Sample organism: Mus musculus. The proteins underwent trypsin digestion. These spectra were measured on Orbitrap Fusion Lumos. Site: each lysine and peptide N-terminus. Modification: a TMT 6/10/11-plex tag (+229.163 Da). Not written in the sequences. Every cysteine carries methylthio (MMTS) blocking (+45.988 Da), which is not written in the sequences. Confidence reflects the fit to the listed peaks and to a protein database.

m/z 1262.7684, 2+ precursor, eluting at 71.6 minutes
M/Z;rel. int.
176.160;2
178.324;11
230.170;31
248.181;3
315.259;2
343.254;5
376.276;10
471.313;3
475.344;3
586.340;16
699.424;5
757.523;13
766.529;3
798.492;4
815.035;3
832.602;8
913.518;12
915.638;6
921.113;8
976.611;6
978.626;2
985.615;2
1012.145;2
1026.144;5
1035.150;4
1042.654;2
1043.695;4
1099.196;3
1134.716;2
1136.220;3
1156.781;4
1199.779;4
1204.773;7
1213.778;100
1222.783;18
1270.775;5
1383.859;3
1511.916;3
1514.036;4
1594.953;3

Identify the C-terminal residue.
K, lysine.

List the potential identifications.
- LQDLVDKLQT[+79.9663]KVK: near certain, 99%

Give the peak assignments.
y1 +K at 376.276, y2 +V at 475.344, y3 +K at 832.602, b1 +L at 343.254, b2 +Q at 471.313, b3 +D at 586.340, b4 +L at 699.424, b5 +V at 798.492, b6 +D at 913.518, b7 +K at 1270.775, b8 +L at 1383.859, b9 +Q at 1511.916, y4-H3PO4 at 915.638, y5-H3PO4 at 1043.695, y6-H3PO4 at 1156.781, y7-H3PO4 at 1514.036, y7-H3PO4 2+ at 757.523, y8-H3PO4 2+ at 815.035, y10-H3PO4 2+ at 921.113, y11-H3PO4 2+ at 978.626, y12-H3PO4 2+ at 1042.654, b10-H3PO4 at 1594.953, b11-H3PO4 2+ at 976.611, b12-H3PO4 2+ at 1026.144, a1 at 315.259, precursor-H3PO4 2+ at 1213.778, intact tag at 230.170